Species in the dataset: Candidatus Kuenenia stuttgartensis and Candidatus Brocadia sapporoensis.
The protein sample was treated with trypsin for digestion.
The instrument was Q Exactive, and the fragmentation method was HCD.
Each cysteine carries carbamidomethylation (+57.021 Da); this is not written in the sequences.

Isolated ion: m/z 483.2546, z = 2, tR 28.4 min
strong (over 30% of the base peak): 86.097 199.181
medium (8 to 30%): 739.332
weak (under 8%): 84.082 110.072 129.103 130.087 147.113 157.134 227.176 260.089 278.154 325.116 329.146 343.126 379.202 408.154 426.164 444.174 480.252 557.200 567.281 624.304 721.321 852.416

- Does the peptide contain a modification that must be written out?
  No, none.

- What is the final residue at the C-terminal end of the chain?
  K (lysine).

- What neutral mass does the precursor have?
  The value is 964.495 Da, the product of (m/z − 1.00728) and 2.

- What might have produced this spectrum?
  LLDGSTTMK, probability 99%

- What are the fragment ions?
  immonium K-NH3 (84.082), immonium L/I (86.097), y1-H2O (129.103), y1-NH3 (130.087), y1 (147.113), a2 (199.181), b2 (227.176), int DGS (260.089), y2 (278.154), y3 (379.202), y4 (480.252), y5 (567.281), y6 (624.304), y7-H2O (721.321), y7 (739.332), y8 (852.416)

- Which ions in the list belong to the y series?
  y1, y2, y3, y4, y5, y6, y7 and y8.

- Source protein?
  Nitrite oxidoreductase subunit A (narG, Q1PZD8, Kuenenia stuttgartiensis), residues 773 to 781.

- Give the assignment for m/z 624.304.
  The ion y6 gives the peak at m/z 624.304; it corresponds to the last 6 residues (GSTTMK), charge 1+.

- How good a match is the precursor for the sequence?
  +4.9 ppm, based on a calculated m/z of 483.2522.